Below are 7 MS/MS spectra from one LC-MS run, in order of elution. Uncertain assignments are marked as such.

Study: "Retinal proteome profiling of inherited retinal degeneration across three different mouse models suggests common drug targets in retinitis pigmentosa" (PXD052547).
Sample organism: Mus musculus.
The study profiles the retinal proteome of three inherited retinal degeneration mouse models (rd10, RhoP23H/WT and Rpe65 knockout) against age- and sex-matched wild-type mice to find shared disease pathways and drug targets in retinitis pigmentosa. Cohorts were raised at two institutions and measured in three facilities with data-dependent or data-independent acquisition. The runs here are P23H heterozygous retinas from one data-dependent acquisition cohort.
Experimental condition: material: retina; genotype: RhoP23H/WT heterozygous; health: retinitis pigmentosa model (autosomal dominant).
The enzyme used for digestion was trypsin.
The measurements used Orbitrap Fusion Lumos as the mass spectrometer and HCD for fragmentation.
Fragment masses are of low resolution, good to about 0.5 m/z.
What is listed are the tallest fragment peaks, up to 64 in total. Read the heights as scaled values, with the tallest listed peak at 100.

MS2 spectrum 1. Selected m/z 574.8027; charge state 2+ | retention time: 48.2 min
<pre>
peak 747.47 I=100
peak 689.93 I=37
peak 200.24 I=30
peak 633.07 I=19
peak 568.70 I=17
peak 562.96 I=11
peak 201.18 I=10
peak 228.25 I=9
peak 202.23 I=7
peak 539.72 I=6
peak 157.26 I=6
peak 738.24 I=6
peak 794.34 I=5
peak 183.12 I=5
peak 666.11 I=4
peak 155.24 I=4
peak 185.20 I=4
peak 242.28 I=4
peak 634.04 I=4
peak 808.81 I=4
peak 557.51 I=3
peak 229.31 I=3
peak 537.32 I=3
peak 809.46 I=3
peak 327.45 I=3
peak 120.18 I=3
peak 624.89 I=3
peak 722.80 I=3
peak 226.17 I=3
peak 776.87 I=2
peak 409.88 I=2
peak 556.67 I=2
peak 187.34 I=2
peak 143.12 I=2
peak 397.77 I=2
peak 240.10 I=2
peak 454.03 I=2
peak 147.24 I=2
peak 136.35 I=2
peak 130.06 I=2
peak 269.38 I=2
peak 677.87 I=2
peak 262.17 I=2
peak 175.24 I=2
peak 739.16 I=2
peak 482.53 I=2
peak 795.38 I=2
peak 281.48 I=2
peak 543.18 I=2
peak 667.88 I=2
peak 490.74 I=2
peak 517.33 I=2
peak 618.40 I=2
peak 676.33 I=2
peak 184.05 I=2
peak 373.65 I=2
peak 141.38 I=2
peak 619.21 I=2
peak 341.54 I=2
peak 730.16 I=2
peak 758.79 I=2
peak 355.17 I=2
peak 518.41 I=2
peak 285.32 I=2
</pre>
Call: LAGIQEFQDK
Assignment confidence: 90%
Next best: none close
Explained intensity: 9% | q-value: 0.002 | Residues the ladder does not order: L1-A2, Q5-E6, F7-D9
What each peak is:
<pre>
peak 747.47 I=100 n/a
peak 689.93 I=37 n/a
peak 200.24 I=30 n/a
peak 633.07 I=19 n/a
peak 568.70 I=17 n/a
peak 562.96 I=11 n/a
peak 201.18 I=10 n/a
peak 228.25 I=9 n/a
peak 202.23 I=7 n/a
peak 539.72 I=6 n/a
peak 157.26 I=6 a2
peak 738.24 I=6 n/a
peak 794.34 I=5 y6
peak 183.12 I=5 n/a
peak 666.11 I=4 n/a
peak 155.24 I=4 n/a
peak 185.20 I=4 b2
peak 242.28 I=4 b3
peak 634.04 I=4 n/a
peak 808.81 I=4 n/a
peak 557.51 I=3 n/a
peak 229.31 I=3 n/a
peak 537.32 I=3 y4
peak 809.46 I=3 n/a
peak 327.45 I=3 n/a
peak 120.18 I=3 immonium F
peak 624.89 I=3 n/a
peak 722.80 I=3 n/a
peak 226.17 I=3 n/a
peak 776.87 I=2 n/a
peak 409.88 I=2 n/a
peak 556.67 I=2 n/a
peak 187.34 I=2 n/a
peak 143.12 I=2 n/a
peak 397.77 I=2 y6++
peak 240.10 I=2 n/a
peak 454.03 I=2 n/a
peak 147.24 I=2 y1
peak 136.35 I=2 n/a
peak 130.06 I=2 y1-NH3
peak 269.38 I=2 n/a
peak 677.87 I=2 n/a
peak 262.17 I=2 n/a
peak 175.24 I=2 n/a
peak 739.16 I=2 n/a
peak 482.53 I=2 n/a
peak 795.38 I=2 y6 isotope
peak 281.48 I=2 n/a
peak 543.18 I=2 n/a
peak 667.88 I=2 n/a
peak 490.74 I=2 n/a
peak 517.33 I=2 n/a
peak 618.40 I=2 n/a
peak 676.33 I=2 n/a
peak 184.05 I=2 n/a
peak 373.65 I=2 n/a
peak 141.38 I=2 n/a
peak 619.21 I=2 n/a
peak 341.54 I=2 n/a
peak 730.16 I=2 n/a
peak 758.79 I=2 n/a
peak 355.17 I=2 n/a
peak 518.41 I=2 n/a
peak 285.32 I=2 n/a
</pre>

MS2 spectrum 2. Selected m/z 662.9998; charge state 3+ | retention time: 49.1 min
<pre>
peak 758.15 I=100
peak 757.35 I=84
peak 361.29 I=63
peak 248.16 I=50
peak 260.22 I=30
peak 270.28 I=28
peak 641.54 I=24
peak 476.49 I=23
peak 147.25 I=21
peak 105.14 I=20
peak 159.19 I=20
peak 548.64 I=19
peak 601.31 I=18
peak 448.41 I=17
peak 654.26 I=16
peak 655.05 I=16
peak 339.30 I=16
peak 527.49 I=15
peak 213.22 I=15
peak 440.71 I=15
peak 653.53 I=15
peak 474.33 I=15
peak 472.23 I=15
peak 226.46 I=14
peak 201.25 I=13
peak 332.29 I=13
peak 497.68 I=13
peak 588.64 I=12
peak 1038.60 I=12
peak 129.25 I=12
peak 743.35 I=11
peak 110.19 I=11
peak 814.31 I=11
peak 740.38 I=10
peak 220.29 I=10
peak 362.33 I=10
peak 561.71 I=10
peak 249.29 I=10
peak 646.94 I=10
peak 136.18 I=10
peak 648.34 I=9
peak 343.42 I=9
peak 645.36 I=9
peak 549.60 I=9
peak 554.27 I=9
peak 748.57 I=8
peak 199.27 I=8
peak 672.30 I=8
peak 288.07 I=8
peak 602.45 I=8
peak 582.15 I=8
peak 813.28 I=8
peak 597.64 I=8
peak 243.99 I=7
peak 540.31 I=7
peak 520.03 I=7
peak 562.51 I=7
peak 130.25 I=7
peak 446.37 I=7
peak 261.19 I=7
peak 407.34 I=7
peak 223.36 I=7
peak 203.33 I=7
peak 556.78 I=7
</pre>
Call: SC[Carbamidomethyl]LLPQLHPQPDSGPQGR
Assignment confidence: 85%
Next best: none close
Explained intensity: 31% | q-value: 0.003 | Residues the ladder does not order: S1-C2, P5-L7, P9-Q10, P11-D12, S13-R18
What each peak is:
<pre>
peak 758.15 I=100 n/a
peak 757.35 I=84 y14++
peak 361.29 I=63 b3
peak 248.16 I=50 b2
peak 260.22 I=30 n/a
peak 270.28 I=28 n/a
peak 641.54 I=24 n/a
peak 476.49 I=23 n/a
peak 147.25 I=21 n/a
peak 105.14 I=20 n/a
peak 159.19 I=20 n/a
peak 548.64 I=19 n/a
peak 601.31 I=18 y6
peak 448.41 I=17 n/a
peak 654.26 I=16 n/a
peak 655.05 I=16 n/a
peak 339.30 I=16 n/a
peak 527.49 I=15 n/a
peak 213.22 I=15 n/a
peak 440.71 I=15 n/a
peak 653.53 I=15 n/a
peak 474.33 I=15 b4
peak 472.23 I=15 n/a
peak 226.46 I=14 n/a
peak 201.25 I=13 n/a
peak 332.29 I=13 n/a
peak 497.68 I=13 n/a
peak 588.64 I=12 y11++
peak 1038.60 I=12 y10
peak 129.25 I=12 n/a
peak 743.35 I=11 n/a
peak 110.19 I=11 immonium H
peak 814.31 I=11 y15++ or b15++
peak 740.38 I=10 n/a
peak 220.29 I=10 n/a
peak 362.33 I=10 b3 isotope
peak 561.71 I=10 n/a
peak 249.29 I=10 n/a
peak 646.94 I=10 n/a
peak 136.18 I=10 n/a
peak 648.34 I=9 n/a
peak 343.42 I=9 n/a
peak 645.36 I=9 n/a
peak 549.60 I=9 n/a
peak 554.27 I=9 n/a
peak 748.57 I=8 n/a
peak 199.27 I=8 n/a
peak 672.30 I=8 n/a
peak 288.07 I=8 n/a
peak 602.45 I=8 y6 isotope
peak 582.15 I=8 n/a
peak 813.28 I=8 y8
peak 597.64 I=8 n/a
peak 243.99 I=7 n/a
peak 540.31 I=7 n/a
peak 520.03 I=7 y10++
peak 562.51 I=7 n/a
peak 130.25 I=7 n/a
peak 446.37 I=7 a4
peak 261.19 I=7 n/a
peak 407.34 I=7 y8++
peak 223.36 I=7 n/a
peak 203.33 I=7 n/a
peak 556.78 I=7 n/a
</pre>

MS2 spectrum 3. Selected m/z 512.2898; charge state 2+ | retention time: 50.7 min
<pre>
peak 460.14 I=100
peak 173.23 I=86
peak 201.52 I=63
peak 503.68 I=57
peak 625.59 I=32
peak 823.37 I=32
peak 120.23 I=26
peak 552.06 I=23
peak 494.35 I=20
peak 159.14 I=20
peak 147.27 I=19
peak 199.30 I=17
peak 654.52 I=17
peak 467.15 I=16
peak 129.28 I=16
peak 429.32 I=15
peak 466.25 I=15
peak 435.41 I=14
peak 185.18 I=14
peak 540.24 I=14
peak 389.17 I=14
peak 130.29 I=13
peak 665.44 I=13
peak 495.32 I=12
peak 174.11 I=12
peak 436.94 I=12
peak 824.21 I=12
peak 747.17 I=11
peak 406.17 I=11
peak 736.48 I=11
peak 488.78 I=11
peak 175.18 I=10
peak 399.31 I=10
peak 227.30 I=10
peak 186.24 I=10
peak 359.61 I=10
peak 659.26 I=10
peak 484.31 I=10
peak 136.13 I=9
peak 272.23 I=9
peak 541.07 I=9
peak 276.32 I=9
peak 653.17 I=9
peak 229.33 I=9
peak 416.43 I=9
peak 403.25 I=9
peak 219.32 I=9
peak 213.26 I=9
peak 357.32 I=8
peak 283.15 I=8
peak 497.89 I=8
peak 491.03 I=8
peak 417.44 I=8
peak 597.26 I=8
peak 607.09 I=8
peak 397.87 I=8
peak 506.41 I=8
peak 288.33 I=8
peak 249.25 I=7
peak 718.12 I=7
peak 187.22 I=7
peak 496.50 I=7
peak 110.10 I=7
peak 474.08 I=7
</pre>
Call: SLSAIYLEK
Assignment confidence: 95%
Next best: none close
Explained intensity: 26% | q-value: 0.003 | Residues the ladder does not order: S1-L2, I5-Y6
What each peak is:
<pre>
peak 460.14 I=100 n/a
peak 173.23 I=86 a2
peak 201.52 I=63 n/a
peak 503.68 I=57 prec-H2O++
peak 625.59 I=32 n/a
peak 823.37 I=32 y7
peak 120.23 I=26 n/a
peak 552.06 I=23 n/a
peak 494.35 I=20 n/a
peak 159.14 I=20 n/a
peak 147.27 I=19 y1
peak 199.30 I=17 n/a
peak 654.52 I=17 n/a
peak 467.15 I=16 n/a
peak 129.28 I=16 n/a
peak 429.32 I=15 n/a
peak 466.25 I=15 n/a
peak 435.41 I=14 n/a
peak 185.18 I=14 n/a
peak 540.24 I=14 n/a
peak 389.17 I=14 y3
peak 130.29 I=13 n/a
peak 665.44 I=13 y5
peak 495.32 I=12 n/a
peak 174.11 I=12 n/a
peak 436.94 I=12 n/a
peak 824.21 I=12 y7 isotope
peak 747.17 I=11 n/a
peak 406.17 I=11 n/a
peak 736.48 I=11 y6
peak 488.78 I=11 n/a
peak 175.18 I=10 n/a
peak 399.31 I=10 n/a
peak 227.30 I=10 n/a
peak 186.24 I=10 n/a
peak 359.61 I=10 n/a
peak 659.26 I=10 n/a
peak 484.31 I=10 n/a
peak 136.13 I=9 immonium Y
peak 272.23 I=9 n/a
peak 541.07 I=9 n/a
peak 276.32 I=9 y2
peak 653.17 I=9 n/a
peak 229.33 I=9 n/a
peak 416.43 I=9 n/a
peak 403.25 I=9 n/a
peak 219.32 I=9 n/a
peak 213.26 I=9 n/a
peak 357.32 I=8 n/a
peak 283.15 I=8 n/a
peak 497.89 I=8 n/a
peak 491.03 I=8 n/a
peak 417.44 I=8 n/a
peak 597.26 I=8 n/a
peak 607.09 I=8 n/a
peak 397.87 I=8 n/a
peak 506.41 I=8 n/a
peak 288.33 I=8 b3
peak 249.25 I=7 n/a
peak 718.12 I=7 n/a
peak 187.22 I=7 n/a
peak 496.50 I=7 n/a
peak 110.10 I=7 n/a
peak 474.08 I=7 n/a
</pre>

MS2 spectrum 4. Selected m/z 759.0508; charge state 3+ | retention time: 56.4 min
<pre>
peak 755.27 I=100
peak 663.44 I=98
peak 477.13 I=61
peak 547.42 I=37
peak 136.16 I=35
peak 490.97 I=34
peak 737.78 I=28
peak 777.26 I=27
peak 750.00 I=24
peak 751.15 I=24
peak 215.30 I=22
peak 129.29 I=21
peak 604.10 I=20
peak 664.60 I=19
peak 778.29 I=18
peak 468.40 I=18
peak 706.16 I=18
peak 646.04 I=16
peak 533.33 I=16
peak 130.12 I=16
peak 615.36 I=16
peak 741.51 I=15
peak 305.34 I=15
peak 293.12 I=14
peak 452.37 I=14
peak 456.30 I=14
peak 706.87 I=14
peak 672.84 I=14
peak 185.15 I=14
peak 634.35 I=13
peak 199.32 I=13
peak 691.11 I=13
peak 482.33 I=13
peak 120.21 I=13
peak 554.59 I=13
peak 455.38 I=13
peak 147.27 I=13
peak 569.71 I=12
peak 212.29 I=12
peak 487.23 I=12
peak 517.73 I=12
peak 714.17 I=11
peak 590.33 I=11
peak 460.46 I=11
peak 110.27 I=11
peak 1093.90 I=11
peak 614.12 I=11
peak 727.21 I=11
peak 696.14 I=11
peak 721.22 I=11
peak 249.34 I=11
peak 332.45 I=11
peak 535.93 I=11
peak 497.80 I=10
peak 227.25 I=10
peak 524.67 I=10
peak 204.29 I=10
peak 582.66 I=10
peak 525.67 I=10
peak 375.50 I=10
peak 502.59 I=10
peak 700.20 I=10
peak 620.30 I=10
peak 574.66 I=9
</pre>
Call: no reliable match

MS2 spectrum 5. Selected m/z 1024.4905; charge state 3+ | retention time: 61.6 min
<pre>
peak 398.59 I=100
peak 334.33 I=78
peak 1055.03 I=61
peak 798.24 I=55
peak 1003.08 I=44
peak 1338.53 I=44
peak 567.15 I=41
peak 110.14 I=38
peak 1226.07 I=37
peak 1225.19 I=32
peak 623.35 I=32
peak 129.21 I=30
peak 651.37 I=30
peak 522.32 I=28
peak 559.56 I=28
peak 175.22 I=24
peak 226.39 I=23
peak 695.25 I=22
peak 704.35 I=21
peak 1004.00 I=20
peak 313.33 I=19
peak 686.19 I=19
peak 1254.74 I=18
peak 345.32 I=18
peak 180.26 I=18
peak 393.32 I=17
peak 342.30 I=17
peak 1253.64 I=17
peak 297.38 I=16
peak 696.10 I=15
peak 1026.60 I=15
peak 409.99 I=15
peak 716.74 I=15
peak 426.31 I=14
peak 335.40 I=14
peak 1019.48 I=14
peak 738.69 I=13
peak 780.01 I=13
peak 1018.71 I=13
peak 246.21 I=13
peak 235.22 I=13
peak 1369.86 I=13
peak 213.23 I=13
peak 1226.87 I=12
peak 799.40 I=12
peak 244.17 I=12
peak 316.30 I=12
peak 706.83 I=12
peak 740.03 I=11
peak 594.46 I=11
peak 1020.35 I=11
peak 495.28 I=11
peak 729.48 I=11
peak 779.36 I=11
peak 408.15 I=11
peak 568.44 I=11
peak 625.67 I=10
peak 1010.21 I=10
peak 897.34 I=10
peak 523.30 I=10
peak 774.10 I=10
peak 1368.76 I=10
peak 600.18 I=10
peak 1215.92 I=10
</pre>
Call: LM[Oxidation]HPQPEDPAKESVQDENLVFEEFAR
Assignment confidence: 99%
Next best: none close
Explained intensity: 27% | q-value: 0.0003 | Residues the ladder does not order: L1-P4, P6-A10, K11-Q15, E17-F21
What each peak is:
<pre>
peak 398.59 I=100 n/a
peak 334.33 I=78 n/a
peak 1055.03 I=61 n/a
peak 798.24 I=55 y13++ or y6
peak 1003.08 I=44 n/a
peak 1338.53 I=44 n/a
peak 567.15 I=41 b10++
peak 110.14 I=38 immonium H
peak 1226.07 I=37 n/a
peak 1225.19 I=32 y21++
peak 623.35 I=32 b5
peak 129.21 I=30 n/a
peak 651.37 I=30 y5
peak 522.32 I=28 y4
peak 559.56 I=28 n/a
peak 175.22 I=24 y1
peak 226.39 I=23 n/a
peak 695.25 I=22 n/a
peak 704.35 I=21 n/a
peak 1004.00 I=20 n/a
peak 313.33 I=19 n/a
peak 686.19 I=19 n/a
peak 1254.74 I=18 n/a
peak 345.32 I=18 n/a
peak 180.26 I=18 n/a
peak 393.32 I=17 y3
peak 342.30 I=17 n/a
peak 1253.64 I=17 y10
peak 297.38 I=16 n/a
peak 696.10 I=15 n/a
peak 1026.60 I=15 n/a
peak 409.99 I=15 n/a
peak 716.74 I=15 n/a
peak 426.31 I=14 n/a
peak 335.40 I=14 n/a
peak 1019.48 I=14 n/a
peak 738.69 I=13 n/a
peak 780.01 I=13 n/a
peak 1018.71 I=13 prec-H2O+++
peak 246.21 I=13 y2
peak 235.22 I=13 n/a
peak 1369.86 I=13 n/a
peak 213.23 I=13 n/a
peak 1226.87 I=12 n/a
peak 799.40 I=12 n/a
peak 244.17 I=12 n/a
peak 316.30 I=12 n/a
peak 706.83 I=12 n/a
peak 740.03 I=11 n/a
peak 594.46 I=11 n/a
peak 1020.35 I=11 n/a
peak 495.28 I=11 b4
peak 729.48 I=11 n/a
peak 779.36 I=11 n/a
peak 408.15 I=11 n/a
peak 568.44 I=11 n/a
peak 625.67 I=10 n/a
peak 1010.21 I=10 n/a
peak 897.34 I=10 n/a
peak 523.30 I=10 y4 isotope
peak 774.10 I=10 n/a
peak 1368.76 I=10 y11
peak 600.18 I=10 n/a
peak 1215.92 I=10 n/a
</pre>

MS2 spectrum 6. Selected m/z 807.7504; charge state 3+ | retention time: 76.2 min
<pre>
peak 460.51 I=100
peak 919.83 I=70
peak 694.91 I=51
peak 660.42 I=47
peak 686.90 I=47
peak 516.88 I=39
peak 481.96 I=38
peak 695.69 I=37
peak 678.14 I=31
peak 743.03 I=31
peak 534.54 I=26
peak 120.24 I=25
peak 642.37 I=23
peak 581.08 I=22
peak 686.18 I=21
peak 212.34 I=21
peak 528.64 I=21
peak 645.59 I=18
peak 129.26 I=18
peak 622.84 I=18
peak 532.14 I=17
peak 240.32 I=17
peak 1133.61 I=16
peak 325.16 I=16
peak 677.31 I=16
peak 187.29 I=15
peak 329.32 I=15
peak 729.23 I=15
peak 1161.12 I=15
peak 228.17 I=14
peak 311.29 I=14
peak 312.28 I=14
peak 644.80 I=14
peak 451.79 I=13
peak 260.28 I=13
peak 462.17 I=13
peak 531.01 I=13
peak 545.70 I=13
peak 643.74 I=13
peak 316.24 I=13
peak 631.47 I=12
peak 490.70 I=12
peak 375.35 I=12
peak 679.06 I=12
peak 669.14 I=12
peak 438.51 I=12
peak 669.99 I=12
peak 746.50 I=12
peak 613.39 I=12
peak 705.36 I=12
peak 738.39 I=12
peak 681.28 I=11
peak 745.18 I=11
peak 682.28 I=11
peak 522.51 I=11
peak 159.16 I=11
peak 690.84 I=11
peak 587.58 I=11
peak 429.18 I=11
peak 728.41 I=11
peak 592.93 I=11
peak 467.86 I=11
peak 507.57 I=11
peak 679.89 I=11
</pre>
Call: EKEFPFALVVQTLPGTC[Carbamidomethyl]EDLK
Assignment confidence: 99%
Next best: none close
Explained intensity: 34% | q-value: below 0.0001 | Residues the ladder does not order: E1-F4, P5-L8, P14-E18, L20-K21
What each peak is:
<pre>
peak 460.51 I=100 y8++
peak 919.83 I=70 y8
peak 694.91 I=51 n/a
peak 660.42 I=47 n/a
peak 686.90 I=47 n/a
peak 516.88 I=39 y9++
peak 481.96 I=38 b8++
peak 695.69 I=37 n/a
peak 678.14 I=31 n/a
peak 743.03 I=31 b13-H2O++
peak 534.54 I=26 b4
peak 120.24 I=25 immonium F
peak 642.37 I=23 n/a
peak 581.08 I=22 b10++
peak 686.18 I=21 n/a
peak 212.34 I=21 n/a
peak 528.64 I=21 n/a
peak 645.59 I=18 n/a
peak 129.26 I=18 n/a
peak 622.84 I=18 n/a
peak 532.14 I=17 n/a
peak 240.32 I=17 b2-H2O
peak 1133.61 I=16 y10
peak 325.16 I=16 n/a
peak 677.31 I=16 n/a
peak 187.29 I=15 n/a
peak 329.32 I=15 n/a
peak 729.23 I=15 n/a
peak 1161.12 I=15 n/a
peak 228.17 I=14 n/a
peak 311.29 I=14 n/a
peak 312.28 I=14 n/a
peak 644.80 I=14 n/a
peak 451.79 I=13 n/a
peak 260.28 I=13 y2
peak 462.17 I=13 n/a
peak 531.01 I=13 n/a
peak 545.70 I=13 n/a
peak 643.74 I=13 n/a
peak 316.24 I=13 n/a
peak 631.47 I=12 b5 or y11++
peak 490.70 I=12 n/a
peak 375.35 I=12 y3
peak 679.06 I=12 n/a
peak 669.14 I=12 n/a
peak 438.51 I=12 n/a
peak 669.99 I=12 n/a
peak 746.50 I=12 n/a
peak 613.39 I=12 n/a
peak 705.36 I=12 n/a
peak 738.39 I=12 n/a
peak 681.28 I=11 y12++
peak 745.18 I=11 n/a
peak 682.28 I=11 n/a
peak 522.51 I=11 n/a
peak 159.16 I=11 n/a
peak 690.84 I=11 n/a
peak 587.58 I=11 n/a
peak 429.18 I=11 n/a
peak 728.41 I=11 n/a
peak 592.93 I=11 n/a
peak 467.86 I=11 n/a
peak 507.57 I=11 n/a
peak 679.89 I=11 n/a
</pre>

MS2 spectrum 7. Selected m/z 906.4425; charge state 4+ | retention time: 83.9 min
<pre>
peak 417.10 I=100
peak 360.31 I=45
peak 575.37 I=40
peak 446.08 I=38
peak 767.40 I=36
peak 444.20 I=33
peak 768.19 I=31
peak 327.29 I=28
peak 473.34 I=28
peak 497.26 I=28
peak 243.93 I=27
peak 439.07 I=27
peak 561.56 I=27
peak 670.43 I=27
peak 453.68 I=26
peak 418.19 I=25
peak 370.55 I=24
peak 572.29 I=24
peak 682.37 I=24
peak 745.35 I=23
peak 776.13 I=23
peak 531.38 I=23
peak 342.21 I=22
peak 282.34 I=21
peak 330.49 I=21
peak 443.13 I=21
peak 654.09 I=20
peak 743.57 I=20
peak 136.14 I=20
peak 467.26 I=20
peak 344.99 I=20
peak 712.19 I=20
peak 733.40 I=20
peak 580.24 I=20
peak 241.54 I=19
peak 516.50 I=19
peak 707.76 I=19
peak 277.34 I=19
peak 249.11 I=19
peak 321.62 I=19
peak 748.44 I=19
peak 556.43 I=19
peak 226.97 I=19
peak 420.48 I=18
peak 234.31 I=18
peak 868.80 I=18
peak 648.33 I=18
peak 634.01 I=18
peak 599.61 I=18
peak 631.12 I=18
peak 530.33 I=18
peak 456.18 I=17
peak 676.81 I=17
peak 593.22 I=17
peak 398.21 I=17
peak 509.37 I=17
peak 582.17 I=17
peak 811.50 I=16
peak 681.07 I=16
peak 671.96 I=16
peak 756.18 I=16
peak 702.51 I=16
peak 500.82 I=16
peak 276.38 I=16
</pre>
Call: not identified